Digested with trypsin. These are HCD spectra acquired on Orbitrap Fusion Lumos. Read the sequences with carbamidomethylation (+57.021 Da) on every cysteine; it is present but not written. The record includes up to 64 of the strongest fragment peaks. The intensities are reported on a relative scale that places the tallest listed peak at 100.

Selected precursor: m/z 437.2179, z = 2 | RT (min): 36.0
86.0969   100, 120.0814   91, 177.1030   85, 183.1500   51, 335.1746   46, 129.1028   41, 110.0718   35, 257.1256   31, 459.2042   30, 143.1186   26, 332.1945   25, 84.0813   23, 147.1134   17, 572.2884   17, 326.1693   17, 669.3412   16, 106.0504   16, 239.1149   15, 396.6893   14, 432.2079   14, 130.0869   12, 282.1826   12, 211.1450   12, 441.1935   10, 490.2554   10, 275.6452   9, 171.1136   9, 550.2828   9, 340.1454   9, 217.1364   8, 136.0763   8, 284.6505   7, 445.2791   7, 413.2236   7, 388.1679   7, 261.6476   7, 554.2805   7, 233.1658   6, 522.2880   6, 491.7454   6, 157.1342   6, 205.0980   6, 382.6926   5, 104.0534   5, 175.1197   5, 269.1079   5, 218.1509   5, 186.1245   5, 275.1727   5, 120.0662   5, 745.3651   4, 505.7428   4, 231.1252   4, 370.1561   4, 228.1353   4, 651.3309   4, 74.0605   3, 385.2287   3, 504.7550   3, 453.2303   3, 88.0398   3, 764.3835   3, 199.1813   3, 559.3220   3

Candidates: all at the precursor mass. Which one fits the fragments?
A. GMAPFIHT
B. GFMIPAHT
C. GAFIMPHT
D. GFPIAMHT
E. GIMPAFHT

It is D, GFPIAMHT. Number of matched b and y ions: 2 for A, 5 for B, 3 for C, 8 for D and 4 for E.

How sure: confident, 99%
Peak labels: 74.06 is T immonium | 86.10 is L/I immonium | 104.05 is M immonium | 110.07 is H immonium | 120.07 is y1 | 120.08 is F immonium | 177.10 is a2 | 183.15 is internal-PI-CO | 205.10 is b2 | 211.15 is internal-PI | 239.11 is y2-H2O | 257.13 is y2 | 269.11 is internal-MH | 282.18 is internal-PIA | 326.17 is y6-H2O^2 | 335.17 is y6^2 | 340.15 is internal-AMH | 370.16 is y3-H2O | 388.17 is y3 | 413.22 is internal-PIAM | 441.19 is y4-H2O | 453.23 is internal-IAMH | 459.20 is y4 | 550.28 is internal-PIAMH | 554.28 is y5-H2O | 572.29 is y5 | 651.33 is y6-H2O | 669.34 is y6